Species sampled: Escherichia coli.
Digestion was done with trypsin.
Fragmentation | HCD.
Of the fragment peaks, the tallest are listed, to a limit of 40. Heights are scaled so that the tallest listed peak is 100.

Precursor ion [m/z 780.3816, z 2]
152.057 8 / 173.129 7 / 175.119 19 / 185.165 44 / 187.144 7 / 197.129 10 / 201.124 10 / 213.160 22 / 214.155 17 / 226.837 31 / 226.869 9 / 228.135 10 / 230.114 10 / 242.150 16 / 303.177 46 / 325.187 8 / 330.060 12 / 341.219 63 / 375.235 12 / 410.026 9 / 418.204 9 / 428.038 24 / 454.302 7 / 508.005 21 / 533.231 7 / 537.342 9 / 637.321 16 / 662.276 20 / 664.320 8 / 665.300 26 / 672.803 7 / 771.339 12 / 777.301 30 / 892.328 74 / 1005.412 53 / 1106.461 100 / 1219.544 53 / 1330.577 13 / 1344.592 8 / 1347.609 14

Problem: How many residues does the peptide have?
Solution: It contains 13 residues.

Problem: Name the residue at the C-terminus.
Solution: Arginine [R].

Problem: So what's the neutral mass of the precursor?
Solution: M = (m/z − 1.00728) × 2 = 1558.749 Da.

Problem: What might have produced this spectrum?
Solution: LVQLTIDDEDDQR 99%

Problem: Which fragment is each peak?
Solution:
175.12,y1
185.17,a2
213.16,b2
214.16,internal QL-CO
228.14,internal VQ
242.15,internal QL
303.18,y2
341.22,b3
418.20,y3
454.30,b4
533.23,y4
537.34,b5-H2O
662.28,y5
665.30,y11-H2O^2
777.30,y6
892.33,y7
1005.41,y8
1106.46,y9
1219.54,y10
1330.58,y11-NH3
1347.61,y11

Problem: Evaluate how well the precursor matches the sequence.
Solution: Compared with the calculated m/z (780.3810), the error amounts to +0.7 ppm.

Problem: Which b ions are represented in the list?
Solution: b2, b3 and b4.

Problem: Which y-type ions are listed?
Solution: y1, y2, y3, y4, y5, y6, y7, y8, y9, y10 and y11.

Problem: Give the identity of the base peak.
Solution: It is y9 at m/z 1106.461: the last 9 residues (TIDDEDDQR), charge 1+.